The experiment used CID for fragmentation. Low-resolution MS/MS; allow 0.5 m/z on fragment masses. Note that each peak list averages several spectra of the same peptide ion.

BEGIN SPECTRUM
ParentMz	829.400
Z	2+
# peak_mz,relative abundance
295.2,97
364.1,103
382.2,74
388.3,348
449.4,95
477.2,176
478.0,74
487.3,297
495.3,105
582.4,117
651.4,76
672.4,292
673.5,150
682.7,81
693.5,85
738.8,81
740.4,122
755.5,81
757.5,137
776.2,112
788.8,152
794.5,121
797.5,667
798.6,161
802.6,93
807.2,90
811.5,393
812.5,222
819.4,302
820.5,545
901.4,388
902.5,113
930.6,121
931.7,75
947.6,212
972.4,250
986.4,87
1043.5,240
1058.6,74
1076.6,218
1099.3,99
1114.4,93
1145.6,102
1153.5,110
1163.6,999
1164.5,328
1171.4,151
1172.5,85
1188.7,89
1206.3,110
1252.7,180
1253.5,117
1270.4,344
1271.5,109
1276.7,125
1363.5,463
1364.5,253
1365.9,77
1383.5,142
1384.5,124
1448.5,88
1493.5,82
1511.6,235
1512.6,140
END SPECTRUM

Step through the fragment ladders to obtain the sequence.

The neutral mass calculated from the precursor m/z 829.400 and charge 2+ is 1656.785 Da.

y ladder as read from the C-terminus, with water plus a proton (19.018) as the base:
y 388.3: +369.3 = a gap that this step does not resolve
y 487.3: +99.0 = V
y 672.4: +185.1 = a gap that may be A + N, or G + K/Q (this step gives no order)
y 819.4: +147.0 = possibly F, or M(+15.99)
y 947.6: +128.2 = K/Q
y 1076.6: +129.0 = E
y 1163.6: +87.0 = S
y 1276.7: +113.1 = L/I
y 1363.5: +86.8 = S
Remainder from the last y ion to MH+: 294.3 = a gap that may be F + F, or F + M(+15.99), or M + Y, or M(+15.99) + M(+15.99) (this step gives no order)

b ions in order from the N-terminus, measured from a proton (1.007):
b2 295.2: +294.2 = a gap that may be F + F, or F + M(+15.99), or M + Y, or M(+15.99) + M(+15.99) (this step gives no order)
b3 382.2: +87.0 = S
b4 495.3: +113.1 = L/I
b 986.4: +491.1 = a gap that this step does not resolve
b 1043.5: +57.1 = G
b 1171.4: +127.9 = K/Q
b 1270.4: +99.0 = V
b 1383.5: +113.1 = L/I
b 1511.6: +128.1 = K/Q
Between the last b ion and the whole peptide (MH+ - H2O): 128.2 = K/Q

That gives <294.2>SLSE(K/Q)<147.0>G(K/Q)VL(K/Q)(K/Q); these steps do not settle the rest. Any L could be I.

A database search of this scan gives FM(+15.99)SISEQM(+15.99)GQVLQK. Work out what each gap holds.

294.2 = FM(+15.99) (calculated 294.104)
147.0 = M(+15.99) (calculated 147.035)
Peptide mass: 1656.785 Da (calculated).

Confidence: 99%
Assignments: y3 at 388.3 | y4 at 487.3 | y6 at 672.4 | y7 at 819.4 | y8 at 947.6 | y9 at 1076.6 | y10 at 1163.6 | y11 at 1276.7 | y12 at 1363.5 | b2 at 295.2 | b3 at 382.2 | b4 at 495.3 | b8 at 986.4 | b9 at 1043.5 | b10 at 1171.4 | b11 at 1270.4 | b12 at 1383.5 | b13 at 1511.6 | y9-H2O at 1058.6 | y10-H2O at 1145.6 | b3-H2O at 364.1 | b4-H2O at 477.2 | b10-H2O at 1153.5 | b12-H2O at 1365.9 | b5 or y10++ at 582.4 | precursor-H2O++ at 820.5 | y6 isotope at 673.5 | y10 isotope at 1164.5 | b10 isotope at 1172.5 | b11 isotope at 1271.5 | y12 isotope at 1364.5 | b12 isotope at 1384.5 | b13 isotope at 1512.6